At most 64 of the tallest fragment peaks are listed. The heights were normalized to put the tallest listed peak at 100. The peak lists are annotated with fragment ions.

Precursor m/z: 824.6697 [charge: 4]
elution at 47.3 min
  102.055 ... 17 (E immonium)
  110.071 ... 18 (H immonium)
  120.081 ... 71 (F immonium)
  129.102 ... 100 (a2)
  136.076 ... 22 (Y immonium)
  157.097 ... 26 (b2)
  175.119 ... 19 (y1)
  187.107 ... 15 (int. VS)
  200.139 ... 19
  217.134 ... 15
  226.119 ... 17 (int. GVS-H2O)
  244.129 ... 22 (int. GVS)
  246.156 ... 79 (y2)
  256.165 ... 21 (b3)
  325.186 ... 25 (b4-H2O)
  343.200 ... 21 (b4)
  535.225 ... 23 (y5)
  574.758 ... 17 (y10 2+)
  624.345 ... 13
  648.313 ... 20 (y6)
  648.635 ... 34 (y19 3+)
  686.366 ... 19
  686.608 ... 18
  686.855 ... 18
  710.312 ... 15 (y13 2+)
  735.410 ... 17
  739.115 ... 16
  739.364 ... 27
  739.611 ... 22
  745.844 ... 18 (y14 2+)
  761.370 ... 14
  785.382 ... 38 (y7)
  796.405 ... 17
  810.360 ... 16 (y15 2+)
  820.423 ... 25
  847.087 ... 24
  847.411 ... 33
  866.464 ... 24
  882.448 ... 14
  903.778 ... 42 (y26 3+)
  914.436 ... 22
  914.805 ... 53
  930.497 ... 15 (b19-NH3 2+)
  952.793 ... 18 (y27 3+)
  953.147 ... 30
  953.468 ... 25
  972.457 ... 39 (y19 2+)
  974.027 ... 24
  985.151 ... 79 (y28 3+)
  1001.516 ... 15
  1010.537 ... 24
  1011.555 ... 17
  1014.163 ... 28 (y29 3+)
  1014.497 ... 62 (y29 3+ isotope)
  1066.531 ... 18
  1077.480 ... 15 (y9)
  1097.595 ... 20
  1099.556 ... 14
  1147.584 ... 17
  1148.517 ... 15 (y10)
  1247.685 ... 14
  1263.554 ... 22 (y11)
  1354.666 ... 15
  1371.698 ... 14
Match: VGVSPFGIWRPGVPGGIEAGVDAYEHLACDAR
Certainty: 0.90
Also possible: nothing close
Matched intensity: 60%
Backbone bonds with an ion: 17 of 31
Organism: Akkermansia muciniphila
Observed mass: 3294.650 Da

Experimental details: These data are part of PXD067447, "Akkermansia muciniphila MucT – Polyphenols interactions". Material from Akkermansia muciniphila ATCC BAA-835 was analysed. Sample details: strain: MucT (ATCC BAA-835); material: cells; medium: basal medium; treatment: vehicle control; time: 21 h. The digesting enzyme was trypsin. Note that the data were acquired on Orbitrap Exploris 480 with HCD fragmentation.